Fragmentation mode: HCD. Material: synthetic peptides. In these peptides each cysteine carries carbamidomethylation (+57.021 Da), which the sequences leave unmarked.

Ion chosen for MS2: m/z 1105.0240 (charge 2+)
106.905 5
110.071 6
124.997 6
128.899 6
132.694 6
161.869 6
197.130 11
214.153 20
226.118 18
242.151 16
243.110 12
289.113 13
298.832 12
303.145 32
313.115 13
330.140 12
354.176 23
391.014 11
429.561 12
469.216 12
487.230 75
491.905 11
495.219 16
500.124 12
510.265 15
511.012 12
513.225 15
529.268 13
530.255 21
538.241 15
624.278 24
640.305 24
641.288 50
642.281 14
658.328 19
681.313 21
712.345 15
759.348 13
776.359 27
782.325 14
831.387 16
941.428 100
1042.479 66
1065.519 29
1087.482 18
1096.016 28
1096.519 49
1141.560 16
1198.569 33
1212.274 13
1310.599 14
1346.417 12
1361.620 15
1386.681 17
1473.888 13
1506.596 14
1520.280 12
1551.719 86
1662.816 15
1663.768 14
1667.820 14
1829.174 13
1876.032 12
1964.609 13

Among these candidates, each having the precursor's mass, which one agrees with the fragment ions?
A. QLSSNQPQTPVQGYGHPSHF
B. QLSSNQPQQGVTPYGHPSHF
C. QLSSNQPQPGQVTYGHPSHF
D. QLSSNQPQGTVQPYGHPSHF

Choose B, QLSSNQPQQGVTPYGHPSHF.

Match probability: 0.99
Fragment assignments: y2 = 303.145, y4 = 487.230, y5 = 624.278, y6 = 681.313, y8 = 941.428, y9 = 1042.479, y10 = 1141.560, y11 = 1198.569, y14 = 1551.719, y14 2+ = 776.359, b2 = 242.151, b5 = 530.255, b6 = 658.328, y4-H2O = 469.216, y15-H2O 2+ = 831.387, b5-NH3 = 513.225, b6-H2O = 640.305, b6-NH3 = 641.288, a2 = 214.153, p-H2O 2+ = 1096.016, p-NH3 2+ = 1096.519, QP internal = 226.118, NQ internal = 243.110, SSN internal = 289.113, SNQ internal = 330.140, QPQ internal = 354.176, PQQGV internal = 510.265, immonium H = 110.071